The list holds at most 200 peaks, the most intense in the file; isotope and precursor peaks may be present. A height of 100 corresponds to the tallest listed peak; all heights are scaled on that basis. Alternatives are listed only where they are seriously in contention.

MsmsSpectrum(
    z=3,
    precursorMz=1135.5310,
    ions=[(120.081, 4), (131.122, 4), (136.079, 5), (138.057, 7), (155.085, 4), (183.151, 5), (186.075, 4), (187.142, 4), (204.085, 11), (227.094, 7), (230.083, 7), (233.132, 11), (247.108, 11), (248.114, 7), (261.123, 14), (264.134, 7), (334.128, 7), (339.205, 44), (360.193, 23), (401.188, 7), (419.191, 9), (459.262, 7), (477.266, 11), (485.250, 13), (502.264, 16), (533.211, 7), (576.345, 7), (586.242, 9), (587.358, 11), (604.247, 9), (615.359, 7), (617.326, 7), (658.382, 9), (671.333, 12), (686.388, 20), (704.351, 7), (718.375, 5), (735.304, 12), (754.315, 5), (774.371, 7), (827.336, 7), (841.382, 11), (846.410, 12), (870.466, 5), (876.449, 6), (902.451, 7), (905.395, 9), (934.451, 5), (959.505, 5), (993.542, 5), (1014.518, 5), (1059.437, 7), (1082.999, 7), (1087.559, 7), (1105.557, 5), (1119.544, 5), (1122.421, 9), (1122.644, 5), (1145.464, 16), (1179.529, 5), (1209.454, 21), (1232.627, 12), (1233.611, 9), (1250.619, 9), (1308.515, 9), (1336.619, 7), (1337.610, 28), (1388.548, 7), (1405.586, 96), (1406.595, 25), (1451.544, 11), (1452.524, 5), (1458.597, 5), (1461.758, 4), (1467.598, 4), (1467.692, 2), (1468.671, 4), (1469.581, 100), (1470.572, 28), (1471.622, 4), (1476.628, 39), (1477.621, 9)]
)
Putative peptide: YTIVVSATASDAAPLQYLAPYSGC[Carbamidomethyl]SM[Oxidation]GEYFR
Probability correct: 90%
PTMs: carbamidomethylation on C24 and oxidation on M26; Formula: C152H226N36O49S2; Calculated monoisotopic mass: 3403.5741 Da; Backbone bonds with an ion: 10 of 30; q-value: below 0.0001; Order taken from the database: Y1-V4, S6-S10, D11-A13, P14-A19, P20-Y21, S25-E28, Y29-R31
Labelled peaks:
ion	m/z
y12	1469.581
y12-CH4SO	1405.586
int. PLQ	339.205
y13-CH4SO	1476.628
y12 13C	1470.572
y12-CH4SO 13C	1406.595
b3-H2O	360.193
y10	1209.454
int. PLQYLA	686.388
y10-CH4SO	1145.464
int. PLQY	502.264
y3	485.250
b13-H2O	1232.627
y12++	735.304
y12-H2O	1451.544
b2-H2O	247.108
b4	477.266
y7-CH4SO	841.382
b13	1250.619
int. APYS	419.191
y7	905.395
y9	1122.421
y13-CH4SO 13C	1477.621
y8++	533.211
b4-H2O	459.262
b5	576.345
b10	993.542
F immonium	120.081

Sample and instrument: Biological source: Sus scrofa domesticus. The sample: material: spermatozoa. Proteolysis was carried out with trypsin. The instrument was TripleTOF 5600.